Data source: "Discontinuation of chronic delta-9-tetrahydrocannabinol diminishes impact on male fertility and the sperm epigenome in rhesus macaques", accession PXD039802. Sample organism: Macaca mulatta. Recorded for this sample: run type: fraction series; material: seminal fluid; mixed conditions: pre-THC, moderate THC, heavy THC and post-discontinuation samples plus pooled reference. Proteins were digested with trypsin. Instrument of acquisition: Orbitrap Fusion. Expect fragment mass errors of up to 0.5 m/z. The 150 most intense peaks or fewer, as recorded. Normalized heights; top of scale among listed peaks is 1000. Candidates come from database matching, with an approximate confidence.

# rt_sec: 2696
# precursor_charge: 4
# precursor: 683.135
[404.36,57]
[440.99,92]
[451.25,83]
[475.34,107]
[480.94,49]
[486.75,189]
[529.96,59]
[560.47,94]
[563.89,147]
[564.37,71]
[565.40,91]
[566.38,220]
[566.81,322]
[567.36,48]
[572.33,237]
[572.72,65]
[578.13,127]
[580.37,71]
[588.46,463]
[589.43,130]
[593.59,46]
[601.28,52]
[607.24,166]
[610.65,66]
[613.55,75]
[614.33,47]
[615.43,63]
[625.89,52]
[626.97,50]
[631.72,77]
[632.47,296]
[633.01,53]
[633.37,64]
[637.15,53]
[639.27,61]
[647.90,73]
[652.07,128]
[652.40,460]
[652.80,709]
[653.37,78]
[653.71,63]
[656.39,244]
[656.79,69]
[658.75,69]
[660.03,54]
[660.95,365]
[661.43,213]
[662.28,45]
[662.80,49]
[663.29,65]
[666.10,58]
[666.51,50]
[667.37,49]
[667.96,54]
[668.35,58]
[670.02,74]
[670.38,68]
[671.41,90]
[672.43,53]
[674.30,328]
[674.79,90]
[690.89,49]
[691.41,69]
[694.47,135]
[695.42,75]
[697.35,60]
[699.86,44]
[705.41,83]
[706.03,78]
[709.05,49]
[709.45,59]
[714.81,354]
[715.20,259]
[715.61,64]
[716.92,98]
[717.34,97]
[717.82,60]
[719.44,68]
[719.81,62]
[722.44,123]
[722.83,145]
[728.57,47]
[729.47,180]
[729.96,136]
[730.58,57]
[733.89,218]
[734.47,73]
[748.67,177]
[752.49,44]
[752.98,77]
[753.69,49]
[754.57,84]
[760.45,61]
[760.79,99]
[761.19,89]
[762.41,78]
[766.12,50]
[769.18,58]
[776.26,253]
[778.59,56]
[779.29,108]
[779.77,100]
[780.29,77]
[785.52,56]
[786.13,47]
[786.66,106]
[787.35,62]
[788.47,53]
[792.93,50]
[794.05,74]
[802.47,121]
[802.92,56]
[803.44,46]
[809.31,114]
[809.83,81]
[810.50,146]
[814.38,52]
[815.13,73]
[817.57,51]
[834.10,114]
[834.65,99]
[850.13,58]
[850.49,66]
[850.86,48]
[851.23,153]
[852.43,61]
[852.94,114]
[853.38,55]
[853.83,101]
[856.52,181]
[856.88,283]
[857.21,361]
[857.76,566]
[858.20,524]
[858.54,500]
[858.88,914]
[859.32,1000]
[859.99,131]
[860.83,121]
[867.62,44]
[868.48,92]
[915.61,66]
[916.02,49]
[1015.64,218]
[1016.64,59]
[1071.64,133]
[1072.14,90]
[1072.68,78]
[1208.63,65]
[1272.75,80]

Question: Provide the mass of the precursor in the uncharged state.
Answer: That works out to 2728.511 Da: (m/z − 1.00728) × 4.

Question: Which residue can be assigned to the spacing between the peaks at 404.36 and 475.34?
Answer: The distance between the peaks is 70.98, which fits the residue mass of alanine (A), 71.04.

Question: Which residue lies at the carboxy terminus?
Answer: Lysine (K).

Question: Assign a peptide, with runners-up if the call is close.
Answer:
- [TMTpro]-VAIPSQDQEHGHK[TMTpro]ENK[TMTpro] - firm

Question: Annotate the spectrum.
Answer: 857.76 = y9++ | 588.46 = b3 | 660.95 = y6++ | 714.81 = y13+++ | 572.33 = b8++ or y9+++ | 733.89 = b11++ | 1015.64 = b7 | 694.47 = y3 | 1071.64 = y13++ | 589.43 = b3 M+1 | 802.47 = b12++ | 475.34 = b2 | 560.47 = a3 | 565.40 = y2 | 754.57 = b5-H2O or b15-H2O+++ | 451.25 = y1 | 705.41 = b10++ | 1272.75 = b9 | 695.42 = y3 M+1 | 1016.64 = b7 M+1 | 404.36 = b1

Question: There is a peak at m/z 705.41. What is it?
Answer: m/z 705.41, ion b10++, the first 10 residues (VAIPSQDQEH), charge 2+.